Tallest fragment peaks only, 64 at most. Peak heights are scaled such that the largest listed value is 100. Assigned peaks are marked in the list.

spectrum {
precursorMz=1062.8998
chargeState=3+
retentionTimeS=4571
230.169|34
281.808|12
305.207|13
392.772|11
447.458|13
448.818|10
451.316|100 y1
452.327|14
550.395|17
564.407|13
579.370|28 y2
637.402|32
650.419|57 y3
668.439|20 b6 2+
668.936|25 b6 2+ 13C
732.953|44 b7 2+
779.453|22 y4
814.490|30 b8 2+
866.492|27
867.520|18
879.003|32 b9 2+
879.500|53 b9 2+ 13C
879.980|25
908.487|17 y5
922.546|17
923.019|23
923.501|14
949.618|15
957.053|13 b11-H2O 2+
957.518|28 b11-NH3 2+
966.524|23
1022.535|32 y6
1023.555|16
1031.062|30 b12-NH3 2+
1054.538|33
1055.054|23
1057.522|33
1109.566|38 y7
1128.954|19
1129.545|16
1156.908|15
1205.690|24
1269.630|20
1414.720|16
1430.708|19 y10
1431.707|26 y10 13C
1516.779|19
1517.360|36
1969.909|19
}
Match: [TMTpro]-K[TMTpro]IVSWLEYESSFSNEEAQK[TMTpro] (confidence 99%)
Mods: a TMTpro tag on the N-terminus, a TMTpro tag on K1 and a TMTpro tag on K19
Monoisotopic mass: 3185.7066 Da
Error: -9.1 ppm
Intensity explained: 50%
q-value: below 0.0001
From protein: Peptidyl-prolyl cis-trans isomerase FKBP4 (FKBP4, Q02790)
Position in protein: 295-313
Organism: Homo sapiens
Measured neutral mass: 3185.678 Da

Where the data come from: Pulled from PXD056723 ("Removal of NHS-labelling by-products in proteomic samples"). The study's record names Homo sapiens and Bos taurus. Sample details: strain: Expi293; material: cell line tryptic peptides; treatment: Tris quench. The digestion used trypsin. Instrument: Orbitrap Ascend (fragmentation by HCD).